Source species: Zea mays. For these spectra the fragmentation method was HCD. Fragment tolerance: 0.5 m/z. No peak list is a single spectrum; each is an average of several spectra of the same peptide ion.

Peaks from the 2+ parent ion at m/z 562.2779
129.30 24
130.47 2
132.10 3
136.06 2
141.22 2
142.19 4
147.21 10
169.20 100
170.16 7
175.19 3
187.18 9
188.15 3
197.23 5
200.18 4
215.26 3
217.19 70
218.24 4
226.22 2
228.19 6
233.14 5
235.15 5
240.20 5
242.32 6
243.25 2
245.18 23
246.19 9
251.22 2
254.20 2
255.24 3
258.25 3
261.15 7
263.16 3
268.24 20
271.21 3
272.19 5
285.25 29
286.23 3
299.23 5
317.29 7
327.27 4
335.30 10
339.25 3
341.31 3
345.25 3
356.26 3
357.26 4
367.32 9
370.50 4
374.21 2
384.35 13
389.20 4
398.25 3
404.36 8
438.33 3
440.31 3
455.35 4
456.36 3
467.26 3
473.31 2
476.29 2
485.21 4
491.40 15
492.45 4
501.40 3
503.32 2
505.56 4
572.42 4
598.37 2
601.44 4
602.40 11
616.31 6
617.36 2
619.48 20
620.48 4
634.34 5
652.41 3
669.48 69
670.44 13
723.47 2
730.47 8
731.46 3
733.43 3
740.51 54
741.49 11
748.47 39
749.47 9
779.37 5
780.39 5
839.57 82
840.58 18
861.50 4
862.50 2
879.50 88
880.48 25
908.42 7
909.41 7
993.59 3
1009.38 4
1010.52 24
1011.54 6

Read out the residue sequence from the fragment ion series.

In neutral form, the 2+ precursor at m/z 562.2779 has a mass of 1122.541 Da.

y series, C-terminal residue first, counted from water plus a proton (19.018):
y1 147.21: +128.19 = K/Q
y3 317.29: +170.08 = a gap that fits A + V, or G + L/I (order open)
y4 404.36: +87.07 = S
y5 491.40: +87.04 = S
y6 619.48: +128.08 = K/Q
y7 748.47: +128.99 = E
y8 879.50: +131.03 = M
y9 1010.52: +131.02 = M
Gap between the last y ion and the whole peptide (MH+): 113.03 = L/I

So far the sequence reads LMME(K/Q)SS{170.08}(K/Q), with masses in place of the unread parts. I and L are not distinguished.

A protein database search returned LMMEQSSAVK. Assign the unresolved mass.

Gap 170.08 -> AV (170.106)
Whole peptide: calculated 1122.541 Da, measured 1122.541.

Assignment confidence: 0.99
What each peak is:
  147.21 y1
  217.19 a2
  245.18 b2
  299.23 y3-H2O
  317.29 y3
  404.36 y4
  473.31 y5-H2O
  491.40 y5
  492.45 y5+i
  601.44 y6-H2O
  602.40 y6-NH3
  616.31 b5-NH3
  617.36 b5-NH3+i
  619.48 y6
  620.48 y6+i
  730.47 y7-H2O
  748.47 y7
  749.47 y7+i
  879.50 y8
  880.48 y8+i
  1010.52 y9
  1011.54 y9+i